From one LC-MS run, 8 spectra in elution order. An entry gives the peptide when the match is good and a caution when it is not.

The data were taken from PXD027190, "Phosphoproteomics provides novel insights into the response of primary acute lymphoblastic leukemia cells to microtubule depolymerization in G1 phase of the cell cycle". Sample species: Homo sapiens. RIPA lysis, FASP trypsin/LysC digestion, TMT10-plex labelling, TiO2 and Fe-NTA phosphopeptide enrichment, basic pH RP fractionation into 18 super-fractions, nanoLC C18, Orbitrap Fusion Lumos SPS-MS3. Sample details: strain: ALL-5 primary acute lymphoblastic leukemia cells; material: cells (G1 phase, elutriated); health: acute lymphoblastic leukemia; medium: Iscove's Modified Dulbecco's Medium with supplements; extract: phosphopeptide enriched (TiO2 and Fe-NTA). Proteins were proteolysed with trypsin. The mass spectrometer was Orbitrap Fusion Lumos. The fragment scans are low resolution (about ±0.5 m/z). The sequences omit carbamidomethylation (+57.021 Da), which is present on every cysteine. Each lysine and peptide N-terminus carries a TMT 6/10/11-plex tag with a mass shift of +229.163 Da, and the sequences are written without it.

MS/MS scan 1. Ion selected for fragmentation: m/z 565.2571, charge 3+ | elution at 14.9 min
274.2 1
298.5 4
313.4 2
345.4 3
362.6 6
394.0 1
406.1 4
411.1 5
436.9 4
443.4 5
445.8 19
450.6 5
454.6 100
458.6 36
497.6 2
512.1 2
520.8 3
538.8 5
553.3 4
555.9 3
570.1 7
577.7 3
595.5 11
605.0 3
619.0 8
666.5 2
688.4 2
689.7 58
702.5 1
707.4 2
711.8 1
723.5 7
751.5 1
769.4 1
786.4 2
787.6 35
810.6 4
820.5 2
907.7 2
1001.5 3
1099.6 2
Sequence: SGS[+79.9663]MDPSGAHPSVR (prob. 0.80); or S[+79.9663]GSMDPSGAHPSVR (prob. 0.20)
Same sequence; the site is what is uncertain.
Protein match: KH domain-containing, RNA-binding, signal transduction-associated protein 1 (KHDRBS1, Q07666) | Observed mass: 1692.749 Da
Fragment ions, assuming the first: 458.6 y4, 595.5 y5, 298.5 y5(2+), 666.5 y6, 723.5 y7, 362.6 y7(2+), 810.6 y8, 406.1 y8(2+), 907.7 y9, 454.6 y9(2+), 512.1 y10(2+), 689.7 y13(2+), 787.6 b5, 1099.6 b9, 619.0 b10(2+), 443.4 b3-98, 1001.5 b9-98, 570.1 b10-98(2+)

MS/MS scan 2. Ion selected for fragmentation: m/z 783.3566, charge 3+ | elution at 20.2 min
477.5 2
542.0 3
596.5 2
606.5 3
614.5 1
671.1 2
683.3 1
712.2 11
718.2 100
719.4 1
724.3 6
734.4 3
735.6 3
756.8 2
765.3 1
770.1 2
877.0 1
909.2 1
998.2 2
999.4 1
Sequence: GEES[+79.9663]S[+79.9663]EEEEKGYK (prob. 0.90)
Mods: phosphorylation on S4 and phosphorylation on S5 | Error: +0.1 ppm | Protein match: HIRA-interacting protein 3 (HIRIP3, Q9BW71) | Observed mass: 2347.048 Da
Fragment ions: 477.5 y4(2+), 542.0 y5(2+), 606.5 y6(2+), 671.1 y7(2+), 735.6 y8(2+), 712.2 b4

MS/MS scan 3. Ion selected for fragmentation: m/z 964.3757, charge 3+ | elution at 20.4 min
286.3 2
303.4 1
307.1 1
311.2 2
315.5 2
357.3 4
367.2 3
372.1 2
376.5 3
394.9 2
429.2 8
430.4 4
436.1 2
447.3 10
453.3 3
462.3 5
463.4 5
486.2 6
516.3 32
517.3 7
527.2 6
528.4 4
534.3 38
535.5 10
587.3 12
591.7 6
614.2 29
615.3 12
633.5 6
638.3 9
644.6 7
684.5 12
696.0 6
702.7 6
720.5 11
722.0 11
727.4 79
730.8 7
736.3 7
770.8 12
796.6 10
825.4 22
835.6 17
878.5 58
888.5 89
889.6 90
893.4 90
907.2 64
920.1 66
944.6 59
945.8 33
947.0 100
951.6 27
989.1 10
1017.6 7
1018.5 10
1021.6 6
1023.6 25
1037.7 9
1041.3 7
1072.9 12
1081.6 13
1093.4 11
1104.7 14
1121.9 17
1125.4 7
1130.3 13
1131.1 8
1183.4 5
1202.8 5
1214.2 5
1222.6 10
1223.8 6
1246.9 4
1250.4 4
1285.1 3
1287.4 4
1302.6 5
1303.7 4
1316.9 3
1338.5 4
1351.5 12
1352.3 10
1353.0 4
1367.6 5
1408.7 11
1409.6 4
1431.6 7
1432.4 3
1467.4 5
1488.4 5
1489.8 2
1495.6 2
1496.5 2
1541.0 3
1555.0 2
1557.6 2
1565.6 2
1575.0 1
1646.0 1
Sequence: GTM[+15.9949]DDISQEEGS[+79.9663]S[+79.9663]QGEDSVSGSQR (prob. 0.65); or GTM[+15.9949]DDIS[+79.9663]QEEGSS[+79.9663]QGEDSVSGSQR (prob. 0.10); or GTM[+15.9949]DDIS[+79.9663]QEEGS[+79.9663]SQGEDSVSGSQR (prob. 0.10)
Same sequence; the site is what is uncertain.
Protein match: Structural maintenance of chromosomes protein 1A (SMC1A, Q14683) | Observed mass: 2890.105 Da
Fragment ions, assuming the first: 447.3 y4, 534.3 y5, 633.5 y6, 720.5 y7, 1021.6 y10, 770.8 y14(2+), 1121.9 y20(2+), 878.5 b6, 1093.4 b8, 1222.6 b9, 1351.5 b10, 1408.7 b11, 429.2 y4-18, 516.3 y5-18, 722.0 y14-98(2+), 1557.6 b12-18, 1037.7 b17-98(2+), 835.6 y8 or y15(2+), 535.5 y5 isotope, 1352.3 b10 isotope, 1409.6 b11 isotope

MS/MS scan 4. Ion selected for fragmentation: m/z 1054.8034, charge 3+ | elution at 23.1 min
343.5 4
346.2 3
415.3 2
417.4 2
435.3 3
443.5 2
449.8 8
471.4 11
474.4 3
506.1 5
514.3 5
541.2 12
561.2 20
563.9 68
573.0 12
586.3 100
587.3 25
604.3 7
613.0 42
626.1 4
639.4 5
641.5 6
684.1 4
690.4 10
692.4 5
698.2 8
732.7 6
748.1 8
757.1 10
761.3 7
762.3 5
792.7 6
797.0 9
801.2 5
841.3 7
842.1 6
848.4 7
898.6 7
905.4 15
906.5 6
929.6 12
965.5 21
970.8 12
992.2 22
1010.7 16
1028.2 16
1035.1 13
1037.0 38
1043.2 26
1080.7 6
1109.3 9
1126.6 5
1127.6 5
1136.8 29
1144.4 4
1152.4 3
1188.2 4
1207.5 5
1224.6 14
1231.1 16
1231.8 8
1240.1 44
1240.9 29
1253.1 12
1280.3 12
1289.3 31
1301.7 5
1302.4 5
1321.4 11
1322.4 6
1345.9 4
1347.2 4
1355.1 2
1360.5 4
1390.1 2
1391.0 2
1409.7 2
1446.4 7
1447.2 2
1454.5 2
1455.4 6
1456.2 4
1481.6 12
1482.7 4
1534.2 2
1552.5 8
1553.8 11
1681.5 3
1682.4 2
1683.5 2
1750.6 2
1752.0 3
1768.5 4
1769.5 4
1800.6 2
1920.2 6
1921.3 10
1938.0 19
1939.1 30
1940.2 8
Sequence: LQDSRS[+79.9663]LDGLSEACGGAGSSGSAESGAGGGR (prob. 0.75); or LQDS[+79.9663]RSLDGLSEACGGAGSSGSAESGAGGGR (prob. 0.25)
Same sequence; the site is what is uncertain.
Protein match: BLOC-1-related complex subunit 6 (BORCS6, Q96GS4) | Observed mass: 3161.388 Da
Fragment ions, assuming the first: 346.2 y4, 417.4 y5, 474.4 y6, 561.2 y7, 690.4 y8, 761.3 y9, 848.4 y10, 905.4 y11, 992.2 y12, 604.3 y15(2+), 1321.4 y17, 1552.5 y19, 1681.5 y20, 1939.1 y23, 1289.3 y28(2+), 471.4 b2, 586.3 b3, 1224.6 b8, 613.0 b8(2+), 641.5 b9(2+), 1301.7 b24(2+), 1240.1 y28-98(2+), 1280.3 y28-18(2+), 898.6 b6-98, 449.8 b6-98(2+), 1126.6 b8-98, 563.9 b8-98(2+), 692.4 b11-98(2+), 757.1 b12-98(2+), 792.7 b13-98(2+), 929.6 b16-98(2+), 1037.0 b19-98(2+), 1080.7 b20-98(2+), 1109.3 b21-98(2+), 1152.4 b22-98(2+), 1188.2 b23-98(2+), 1481.6 y18 or b11, 587.3 b3 isotope, 906.5 y11 isotope, 1322.4 y17 isotope, 1682.4 y20 isotope, 1940.2 y23 isotope

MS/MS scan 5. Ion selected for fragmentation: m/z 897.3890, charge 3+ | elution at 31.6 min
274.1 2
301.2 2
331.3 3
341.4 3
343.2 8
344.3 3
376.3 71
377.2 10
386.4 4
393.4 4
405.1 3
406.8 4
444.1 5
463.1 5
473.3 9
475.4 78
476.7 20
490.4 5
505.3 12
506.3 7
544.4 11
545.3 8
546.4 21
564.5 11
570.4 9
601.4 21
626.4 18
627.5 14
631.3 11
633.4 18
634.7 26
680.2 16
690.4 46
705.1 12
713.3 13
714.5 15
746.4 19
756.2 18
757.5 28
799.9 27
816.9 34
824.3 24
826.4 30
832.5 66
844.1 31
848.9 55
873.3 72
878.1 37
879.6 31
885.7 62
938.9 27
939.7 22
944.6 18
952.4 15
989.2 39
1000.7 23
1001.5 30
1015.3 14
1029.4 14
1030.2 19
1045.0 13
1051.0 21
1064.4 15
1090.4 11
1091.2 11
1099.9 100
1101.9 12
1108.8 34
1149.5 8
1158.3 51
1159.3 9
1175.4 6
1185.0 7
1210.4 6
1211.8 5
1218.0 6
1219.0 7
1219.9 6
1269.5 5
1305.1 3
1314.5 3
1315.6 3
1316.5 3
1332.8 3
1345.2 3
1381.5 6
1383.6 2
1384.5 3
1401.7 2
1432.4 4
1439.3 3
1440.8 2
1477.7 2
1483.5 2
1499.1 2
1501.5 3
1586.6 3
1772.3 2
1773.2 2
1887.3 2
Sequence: YLS[+79.9663]ADS[+79.9663]GDADDSDADLGSAVK (prob. 0.80); or Y[+79.9663]LS[+79.9663]ADSGDADDSDADLGSAVK (prob. 0.10); or YLS[+79.9663]ADSGDADDS[+79.9663]DADLGSAVK (prob. 0.05)
Same sequence; the site is what is uncertain.
Protein match: Transcription termination factor 1 (TTF1, Q15361) | Observed mass: 2689.145 Da
Fragment ions, assuming the first: 376.3 y1, 475.4 y2, 546.4 y3, 633.4 y4, 690.4 y5, 1149.5 y20(2+), 1269.5 b9, 1384.5 b10, 1586.6 b12, 944.6 b15(2+), 1029.4 b17(2+), 1108.8 b19(2+), 1158.3 b20(2+), 878.1 b14-18(2+), 1000.7 y18-18(2+) or b16(2+), 377.2 y1 isotope

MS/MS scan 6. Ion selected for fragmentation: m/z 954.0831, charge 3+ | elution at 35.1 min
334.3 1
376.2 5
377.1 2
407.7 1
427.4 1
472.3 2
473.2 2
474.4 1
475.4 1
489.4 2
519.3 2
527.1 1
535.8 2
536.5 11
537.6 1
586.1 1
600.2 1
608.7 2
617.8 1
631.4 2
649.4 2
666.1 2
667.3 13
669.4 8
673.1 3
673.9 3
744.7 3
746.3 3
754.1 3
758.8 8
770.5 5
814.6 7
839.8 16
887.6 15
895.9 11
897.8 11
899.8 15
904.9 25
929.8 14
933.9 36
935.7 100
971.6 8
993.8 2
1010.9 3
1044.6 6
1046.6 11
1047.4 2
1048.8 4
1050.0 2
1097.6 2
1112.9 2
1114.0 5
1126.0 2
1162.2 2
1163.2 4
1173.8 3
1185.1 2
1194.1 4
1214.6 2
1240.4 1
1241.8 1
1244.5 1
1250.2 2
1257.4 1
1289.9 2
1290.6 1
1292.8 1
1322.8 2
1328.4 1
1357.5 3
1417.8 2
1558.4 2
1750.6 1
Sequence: QDPVTYIS[+79.9663]ETDEEDDFMCK (prob. 0.80); or QDPVTYISET[+79.9663]DEEDDFMCK (prob. 0.20)
Same sequence; the site is what is uncertain.
Protein match: Replication factor C subunit 1 (RFC1, P35251) | Observed mass: 2859.227 Da
Fragment ions, assuming the first: 376.2 y1, 536.5 y2, 667.3 y3, 814.6 y4, 929.8 y5, 1044.6 y6, 1173.8 y7, 1417.8 y9, 669.4 b4, 770.5 b5, 933.9 b6, 1046.6 b7, 1163.2 b17(2+), 519.3 y2-17, 1048.8 b16-98(2+), 1114.0 b17-98(2+), 1194.1 b18-98(2+), 899.8 b13-18(2+) or y12-17(2+), 537.6 y2 isotope, 1047.4 b7 isotope

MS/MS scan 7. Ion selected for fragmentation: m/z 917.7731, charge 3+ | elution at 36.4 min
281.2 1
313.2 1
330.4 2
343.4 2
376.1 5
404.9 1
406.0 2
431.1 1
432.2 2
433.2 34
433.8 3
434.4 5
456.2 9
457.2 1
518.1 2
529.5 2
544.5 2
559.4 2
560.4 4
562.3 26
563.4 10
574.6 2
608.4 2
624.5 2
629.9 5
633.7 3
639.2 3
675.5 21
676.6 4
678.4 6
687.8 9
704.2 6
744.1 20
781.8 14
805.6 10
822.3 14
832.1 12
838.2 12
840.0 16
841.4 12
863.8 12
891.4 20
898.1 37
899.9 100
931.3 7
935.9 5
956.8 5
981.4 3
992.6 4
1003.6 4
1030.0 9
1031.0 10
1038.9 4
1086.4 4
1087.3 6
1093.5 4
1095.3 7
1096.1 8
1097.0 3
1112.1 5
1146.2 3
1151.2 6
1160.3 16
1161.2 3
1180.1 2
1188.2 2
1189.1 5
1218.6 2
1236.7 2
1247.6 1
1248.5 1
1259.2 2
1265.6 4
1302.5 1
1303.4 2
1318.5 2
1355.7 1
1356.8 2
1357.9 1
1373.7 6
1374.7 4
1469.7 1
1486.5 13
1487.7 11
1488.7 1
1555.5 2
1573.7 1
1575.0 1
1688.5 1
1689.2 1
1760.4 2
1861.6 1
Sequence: IIS[+79.9663]ENSM[+15.9949]DSAISDATSELEGK (prob. 0.55); or IISENS[+79.9663]M[+15.9949]DSAISDATSELEGK (prob. 0.35)
Same sequence; the site is what is uncertain.
Protein match: Histone-lysine N-methyltransferase SETD2 (SETD2, Q9BYW2) | Observed mass: 2750.297 Da
Fragment ions, assuming the first: 376.1 y1, 433.2 y2, 562.3 y3, 675.5 y4, 891.4 y6, 1265.6 y10, 899.9 y15(2+), 456.2 b2, 1486.5 b11, 744.1 b11(2+), 1038.9 b17(2+), 1095.3 b18(2+), 1160.3 b19(2+), 678.4 b10-18(2+), 1030.0 b17-18(2+), 1086.4 b18-18(2+), 457.2 b2 isotope, 563.4 y3 isotope, 676.6 y4 isotope, 1487.7 b11 isotope

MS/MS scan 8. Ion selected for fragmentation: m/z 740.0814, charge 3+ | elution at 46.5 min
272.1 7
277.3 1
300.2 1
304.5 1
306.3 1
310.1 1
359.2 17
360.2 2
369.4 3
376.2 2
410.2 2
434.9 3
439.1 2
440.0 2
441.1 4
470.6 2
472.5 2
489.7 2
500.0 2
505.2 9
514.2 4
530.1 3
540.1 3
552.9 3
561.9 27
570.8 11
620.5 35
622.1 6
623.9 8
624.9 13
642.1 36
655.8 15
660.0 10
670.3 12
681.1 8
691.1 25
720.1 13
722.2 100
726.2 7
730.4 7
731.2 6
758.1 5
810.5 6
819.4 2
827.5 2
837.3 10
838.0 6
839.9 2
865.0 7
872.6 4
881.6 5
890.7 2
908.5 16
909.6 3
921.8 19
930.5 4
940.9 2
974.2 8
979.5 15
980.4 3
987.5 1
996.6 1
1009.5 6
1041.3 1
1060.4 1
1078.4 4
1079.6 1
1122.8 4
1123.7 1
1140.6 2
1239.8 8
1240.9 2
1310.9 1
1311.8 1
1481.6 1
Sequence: IIIEELSLVAAS[+79.9663]PTLSPR (prob. 0.98)
Mods: phosphorylation on S12 | Error: -0.0 ppm | Protein match: Serine/threonine-protein kinase N2 (PKN2, Q16513) | Observed mass: 2217.222 Da
Fragment ions: 272.1 y2, 359.2 y3, 670.3 y6, 837.3 y7, 908.5 y8, 979.5 y9, 1078.4 y10, 827.5 b5, 1140.6 b8, 570.8 b8(2+), 1239.8 b9, 620.5 b9(2+), 1310.9 b10, 655.8 b10(2+), 930.5 b15(2+), 819.4 y7-18, 1009.5 b7-18, 1122.8 b8-18, 865.0 b14-18(2+), 921.8 b15-18(2+), 360.2 y3 isotope, 909.6 y8 isotope, 980.4 y9 isotope, 1123.7 b8-18 isotope, 1240.9 b9 isotope